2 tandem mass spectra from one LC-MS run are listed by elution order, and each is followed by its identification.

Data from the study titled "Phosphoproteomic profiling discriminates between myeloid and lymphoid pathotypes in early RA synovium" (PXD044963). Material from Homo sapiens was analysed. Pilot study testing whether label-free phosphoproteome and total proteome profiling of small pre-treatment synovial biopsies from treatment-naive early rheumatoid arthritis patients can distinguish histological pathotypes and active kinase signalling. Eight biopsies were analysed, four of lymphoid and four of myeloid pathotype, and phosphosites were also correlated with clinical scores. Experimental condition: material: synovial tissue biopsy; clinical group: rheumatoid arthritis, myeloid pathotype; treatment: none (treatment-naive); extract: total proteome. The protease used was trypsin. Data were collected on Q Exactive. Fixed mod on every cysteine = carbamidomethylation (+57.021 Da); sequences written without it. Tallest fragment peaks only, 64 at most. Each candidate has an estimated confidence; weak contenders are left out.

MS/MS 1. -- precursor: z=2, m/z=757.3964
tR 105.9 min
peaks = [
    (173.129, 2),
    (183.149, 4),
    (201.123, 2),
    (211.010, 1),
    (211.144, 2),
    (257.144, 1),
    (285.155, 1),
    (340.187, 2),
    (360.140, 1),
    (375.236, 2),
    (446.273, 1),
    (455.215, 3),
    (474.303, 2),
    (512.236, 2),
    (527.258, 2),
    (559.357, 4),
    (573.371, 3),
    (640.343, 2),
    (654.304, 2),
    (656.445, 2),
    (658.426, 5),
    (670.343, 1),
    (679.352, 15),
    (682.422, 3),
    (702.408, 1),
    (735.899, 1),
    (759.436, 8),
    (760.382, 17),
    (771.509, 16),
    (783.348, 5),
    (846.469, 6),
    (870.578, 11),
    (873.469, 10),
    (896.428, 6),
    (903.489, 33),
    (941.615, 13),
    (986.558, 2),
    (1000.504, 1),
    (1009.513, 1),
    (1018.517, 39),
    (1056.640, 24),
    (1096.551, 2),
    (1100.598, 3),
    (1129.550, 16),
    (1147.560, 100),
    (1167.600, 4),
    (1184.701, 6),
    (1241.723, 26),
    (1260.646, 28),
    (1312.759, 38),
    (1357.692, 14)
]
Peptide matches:
1. [Carbamyl]-IPIEDGSGEVVLSR, probability 90%
Error: -0.1 ppm | Source protein: Complement C3 (C3, P01024) | Location: 291-304
Annotated peaks:
m/z 173.129: internal LS-CO
m/z 183.149: internal PI-CO
m/z 201.123: internal LS
m/z 211.144: internal PI
m/z 340.187: internal PIE
m/z 375.236: y3
m/z 455.215: internal PIED
m/z 474.303: y4
m/z 512.236: internal PIEDG
m/z 573.371: y5
m/z 670.343: y13-H2O^2
m/z 679.352: y13^2
m/z 702.408: y6
m/z 759.436: y7
m/z 846.469: y8
m/z 903.489: y9
m/z 1000.504: y10-H2O
m/z 1018.517: y10
m/z 1129.550: y11-H2O
m/z 1147.560: y11
m/z 1260.646: y12
m/z 1357.692: y13

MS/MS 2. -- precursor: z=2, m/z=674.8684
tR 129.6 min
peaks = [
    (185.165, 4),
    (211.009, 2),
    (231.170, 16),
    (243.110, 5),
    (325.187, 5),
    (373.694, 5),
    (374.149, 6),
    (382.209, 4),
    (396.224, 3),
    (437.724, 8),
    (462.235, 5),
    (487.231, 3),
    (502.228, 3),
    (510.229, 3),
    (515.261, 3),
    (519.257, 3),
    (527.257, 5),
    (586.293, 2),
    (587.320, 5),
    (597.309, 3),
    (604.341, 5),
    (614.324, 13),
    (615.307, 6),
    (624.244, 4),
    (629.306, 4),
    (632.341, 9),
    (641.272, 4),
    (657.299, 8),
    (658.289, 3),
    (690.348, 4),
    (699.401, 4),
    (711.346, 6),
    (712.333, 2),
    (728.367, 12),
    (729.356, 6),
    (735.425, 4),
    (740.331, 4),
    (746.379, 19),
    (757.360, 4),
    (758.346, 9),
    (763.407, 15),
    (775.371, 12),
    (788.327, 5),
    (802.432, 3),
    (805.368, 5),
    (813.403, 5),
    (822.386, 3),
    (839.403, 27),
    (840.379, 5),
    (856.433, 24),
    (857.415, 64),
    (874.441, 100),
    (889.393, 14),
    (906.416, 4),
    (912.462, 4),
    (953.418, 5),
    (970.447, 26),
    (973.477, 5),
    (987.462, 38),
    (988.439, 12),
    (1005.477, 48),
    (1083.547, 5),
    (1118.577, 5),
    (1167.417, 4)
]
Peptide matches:
1. VTFNGLNQMIVI, probability 99%
Error: +0.1 ppm | Source protein: Decorin (DCN, P07585) | Location: 168-179
Annotated peaks:
m/z 231.170: y2
m/z 243.110: internal NQ
m/z 374.149: internal NQM
m/z 462.235: b4
m/z 487.231: internal LNQM
m/z 502.228: b5-NH3
m/z 519.257: b5
m/z 604.341: a6
m/z 614.324: b6-H2O
m/z 615.307: b6-NH3
m/z 632.341: b6
m/z 728.367: b7-H2O
m/z 729.356: b7-NH3
m/z 746.379: b7
m/z 856.433: b8-H2O
m/z 857.415: b8-NH3
m/z 874.441: b8
m/z 987.462: b9-H2O
m/z 1005.477: b9
m/z 1118.577: b10